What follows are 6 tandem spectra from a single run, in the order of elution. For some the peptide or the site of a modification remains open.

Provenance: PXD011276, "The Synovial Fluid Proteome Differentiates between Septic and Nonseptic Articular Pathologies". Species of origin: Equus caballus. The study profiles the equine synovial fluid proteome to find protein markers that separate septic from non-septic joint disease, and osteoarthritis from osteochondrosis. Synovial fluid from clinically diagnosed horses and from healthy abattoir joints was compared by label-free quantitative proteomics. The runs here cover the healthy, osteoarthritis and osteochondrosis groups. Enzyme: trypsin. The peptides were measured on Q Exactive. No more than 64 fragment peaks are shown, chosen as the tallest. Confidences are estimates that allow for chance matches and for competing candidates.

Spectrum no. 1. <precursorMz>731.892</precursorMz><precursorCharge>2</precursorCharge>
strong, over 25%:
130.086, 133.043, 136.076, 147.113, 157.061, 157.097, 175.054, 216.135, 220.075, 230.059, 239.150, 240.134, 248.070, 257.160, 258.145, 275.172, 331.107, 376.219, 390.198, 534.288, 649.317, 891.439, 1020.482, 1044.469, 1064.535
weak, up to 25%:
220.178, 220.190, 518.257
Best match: KVSKEEIDSATQK
How sure: near certain, 99%
Other candidates: none in contention
Formula: C61H107N17O24 | Theoretical neutral mass: 1461.7675 Da | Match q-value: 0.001
Fragment assignments:
* 130.086 = y1-NH3
* 147.113 = y1
* 257.160 = y2-H2O
* 258.145 = y2-NH3
* 275.172 = y2
* 376.219 = y3
* 534.288 = y5
* 649.317 = y6
* 891.439 = y8
* 1020.482 = y9

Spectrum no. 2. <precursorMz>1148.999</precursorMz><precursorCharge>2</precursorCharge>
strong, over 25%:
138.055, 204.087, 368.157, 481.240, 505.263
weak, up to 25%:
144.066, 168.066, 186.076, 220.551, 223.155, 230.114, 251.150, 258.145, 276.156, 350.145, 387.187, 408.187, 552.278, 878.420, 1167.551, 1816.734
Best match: TEHLASC[Carbamidomethyl]SEDSTTSSAQTQEK
How sure: very likely, 90%
Other candidates: none in contention
Formula: C89H145N27O42S | Theoretical neutral mass: 2295.9761 Da | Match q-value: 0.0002
Fragment assignments:
* 223.155 = int. HL-CO
* 230.114 = int. QT
* 251.150 = int. HL
* 258.145 = y2-H2O
* 276.156 = y2
* 350.145 = b3-H2O
* 368.157 = b3
* 387.187 = y3-NH3
* 481.240 = b4
* 505.263 = y4
* 552.278 = b5
* 878.420 = y8
* 1167.551 = y11

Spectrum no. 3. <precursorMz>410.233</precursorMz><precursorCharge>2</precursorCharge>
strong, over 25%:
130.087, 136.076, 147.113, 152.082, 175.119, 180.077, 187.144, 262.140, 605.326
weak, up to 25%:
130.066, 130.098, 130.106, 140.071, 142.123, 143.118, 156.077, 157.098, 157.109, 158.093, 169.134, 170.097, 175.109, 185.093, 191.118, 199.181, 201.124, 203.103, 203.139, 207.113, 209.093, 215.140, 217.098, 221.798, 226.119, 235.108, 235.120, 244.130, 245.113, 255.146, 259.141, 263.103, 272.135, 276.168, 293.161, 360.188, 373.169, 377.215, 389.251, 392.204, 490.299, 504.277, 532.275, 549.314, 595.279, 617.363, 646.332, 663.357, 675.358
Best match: no reliable match

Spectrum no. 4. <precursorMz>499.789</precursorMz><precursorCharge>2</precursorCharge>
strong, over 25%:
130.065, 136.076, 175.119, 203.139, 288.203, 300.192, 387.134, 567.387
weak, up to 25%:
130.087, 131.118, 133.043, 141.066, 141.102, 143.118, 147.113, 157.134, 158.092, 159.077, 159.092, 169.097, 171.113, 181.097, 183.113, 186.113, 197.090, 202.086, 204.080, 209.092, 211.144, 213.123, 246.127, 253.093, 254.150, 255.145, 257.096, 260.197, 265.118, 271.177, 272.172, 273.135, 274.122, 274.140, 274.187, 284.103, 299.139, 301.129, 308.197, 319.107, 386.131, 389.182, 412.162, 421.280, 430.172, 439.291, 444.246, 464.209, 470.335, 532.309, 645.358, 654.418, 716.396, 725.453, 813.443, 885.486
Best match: IC[Carbamidomethyl]ASPPLIK
How sure: very likely, 90%
Other candidates: none in contention
Formula: C45H79N11O12S | Theoretical neutral mass: 997.5630 Da | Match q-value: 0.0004
Fragment assignments:
* 130.087 = y1-NH3
* 133.043 = imm. C(cam)
* 147.113 = y1
* 246.127 = a2
* 260.197 = y2
* 274.122 = b2
* 470.335 = y4
* 567.387 = y5
* 654.418 = y6
* 725.453 = y7
* 885.486 = y8

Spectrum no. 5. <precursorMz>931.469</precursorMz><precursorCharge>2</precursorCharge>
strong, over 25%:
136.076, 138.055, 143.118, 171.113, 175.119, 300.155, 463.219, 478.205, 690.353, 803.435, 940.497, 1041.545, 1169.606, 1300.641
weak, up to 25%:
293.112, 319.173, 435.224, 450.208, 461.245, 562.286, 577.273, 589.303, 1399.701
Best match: GLEYVMQTHLTQAAGSR
How sure: near certain, 99%
Other candidates: none in contention
Formula: C79H128N24O26S | Theoretical neutral mass: 1860.9152 Da | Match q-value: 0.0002
Fragment assignments:
* 136.076 = imm. Y
* 143.118 = a2
* 171.113 = b2
* 175.119 = y1
* 293.112 = int. EY
* 300.155 = b3
* 319.173 = y3
* 435.224 = a4
* 461.245 = y5
* 463.219 = b4
* 562.286 = b5
* 589.303 = y6
* 690.353 = y7
* 803.435 = y8
* 940.497 = y9
* 1041.545 = y10
* 1169.606 = y11
* 1300.641 = y12
* 1399.701 = y13

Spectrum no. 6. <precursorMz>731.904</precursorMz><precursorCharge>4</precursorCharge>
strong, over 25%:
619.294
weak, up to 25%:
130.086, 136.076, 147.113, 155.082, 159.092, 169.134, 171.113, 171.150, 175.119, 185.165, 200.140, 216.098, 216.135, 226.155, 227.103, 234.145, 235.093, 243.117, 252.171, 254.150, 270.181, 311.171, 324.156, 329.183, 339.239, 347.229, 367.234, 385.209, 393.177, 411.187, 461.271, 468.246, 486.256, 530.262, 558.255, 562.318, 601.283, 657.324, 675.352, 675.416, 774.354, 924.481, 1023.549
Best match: GPVLPPESFVVLYRPNQDQILTNISK
How sure: very likely, 90%
Other candidates: none in contention
Formula: C134H214N34O39 | Theoretical neutral mass: 2923.5807 Da | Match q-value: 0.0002
Fragment assignments:
* 130.086 = y1-NH3
* 136.076 = imm. Y
* 147.113 = y1
* 155.082 = b2
* 216.135 = y2-H2O
* 226.155 = a3
* 234.145 = y2
* 254.150 = b3
* 311.171 = int. LTN-H2O
* 324.156 = int. PPE
* 329.183 = int. LTN
* 339.239 = a4
* 347.229 = y3
* 367.234 = b4
* 411.187 = int. PPES
* 461.271 = y4
* 558.255 = int. PPESF
* 562.318 = y5
* 657.324 = int. PPESFV
* 924.481 = b9
* 1023.549 = b10